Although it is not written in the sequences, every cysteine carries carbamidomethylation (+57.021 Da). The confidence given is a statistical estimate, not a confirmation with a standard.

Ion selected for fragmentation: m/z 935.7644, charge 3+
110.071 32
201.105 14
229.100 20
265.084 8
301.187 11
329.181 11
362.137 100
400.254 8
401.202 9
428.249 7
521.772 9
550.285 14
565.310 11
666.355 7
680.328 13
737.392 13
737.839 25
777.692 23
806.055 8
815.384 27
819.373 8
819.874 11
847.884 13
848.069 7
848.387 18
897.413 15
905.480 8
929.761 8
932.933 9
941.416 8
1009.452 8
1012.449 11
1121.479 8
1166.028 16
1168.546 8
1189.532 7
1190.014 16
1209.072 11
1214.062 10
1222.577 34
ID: GTGLVHTAPAHGMEDYGVASQHNLPMD (0.99)
Mods: none; Elemental formula: C119H181N35O40S2; Monoisotopic mass: 2804.2646 Da; Bond coverage: 17 of 26; Protein: Isoleucine--tRNA ligase, mitochondrial (IARS2, Q9NSE4); Species: Homo sapiens; Observed mass: 2804.271 Da
Assigned peaks:
362.14 → y(3)
1222.58 → b(24)++
110.07 → imm H
737.84 → b(15)++
229.10 → PM internal
848.39 → b(17)++ M+1
1166.03 → b(23)++
897.41 → b(18)++
550.29 → b(12)++
201.11 → PM-CO internal
737.39 → b(8)
847.88 → b(17)++
680.33 → b(14)++
329.18 → b(4)
565.31 → b(6)
819.87 → b(16)++ M+1
1012.45 → y(9)
301.19 → a(4)
1214.06 → b(24)-NH3++
521.77 → b(11)++
932.93 → b(19)++
929.76 → precursor-H2O+++
905.48 → b(10)
400.25 → a(5)
941.42 → y(8)
265.08 → y(2)
1168.55 → y(11)
819.37 → b(16)++
428.25 → b(5)
666.36 → b(7)

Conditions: Biological source: Homo sapiens. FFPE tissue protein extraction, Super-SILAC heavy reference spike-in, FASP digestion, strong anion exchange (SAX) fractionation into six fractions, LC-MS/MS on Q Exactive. Sample conditions: material: prostate tissue (FFPE radical prostatectomy); extract: whole cell protein extract, SAX fractionated; method: Super-SILAC spike-in reference, Q Exactive. The experiment used HCD for fragmentation.